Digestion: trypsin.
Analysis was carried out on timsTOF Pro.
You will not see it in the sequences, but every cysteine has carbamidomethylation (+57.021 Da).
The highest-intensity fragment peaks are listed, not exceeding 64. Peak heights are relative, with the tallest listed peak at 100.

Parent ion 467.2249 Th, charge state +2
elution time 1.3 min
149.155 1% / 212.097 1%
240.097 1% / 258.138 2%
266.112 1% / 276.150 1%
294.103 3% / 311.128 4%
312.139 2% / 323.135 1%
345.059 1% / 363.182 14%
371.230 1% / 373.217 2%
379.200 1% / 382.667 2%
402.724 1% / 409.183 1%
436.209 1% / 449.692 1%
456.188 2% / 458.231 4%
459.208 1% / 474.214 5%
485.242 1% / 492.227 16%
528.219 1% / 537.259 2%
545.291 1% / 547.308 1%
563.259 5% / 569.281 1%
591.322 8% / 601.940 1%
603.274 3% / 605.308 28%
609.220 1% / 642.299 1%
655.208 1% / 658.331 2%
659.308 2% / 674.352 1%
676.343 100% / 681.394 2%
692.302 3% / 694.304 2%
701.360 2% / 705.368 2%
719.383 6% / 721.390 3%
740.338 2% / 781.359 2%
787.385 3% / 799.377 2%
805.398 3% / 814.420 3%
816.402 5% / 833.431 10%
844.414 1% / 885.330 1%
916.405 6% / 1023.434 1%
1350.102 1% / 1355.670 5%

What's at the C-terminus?
Lysine, K.

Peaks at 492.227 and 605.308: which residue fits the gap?
That is a gap of 113.081, so it matches leucine or isoleucine (L/I) (residue mass 113.084).

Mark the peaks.
y2: 276.150
y3: 363.182
y4: 492.227
y5: 605.308
y6: 676.343
y2-H2O: 258.138
y4-H2O: 474.214
y6-H2O: 658.331
y6-NH3: 659.308
y7-NH3: 787.385
b2-H2O: 240.097
b3-H2O: 311.128

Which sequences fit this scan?
EQALESEK [very high, 99%]

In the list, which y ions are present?
y2, y3, y4, y5 and y6.

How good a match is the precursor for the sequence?
The theoretical value, m/z 467.2298, yields a relative error of -10.5 ppm.

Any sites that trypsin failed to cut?
No missed cleavages.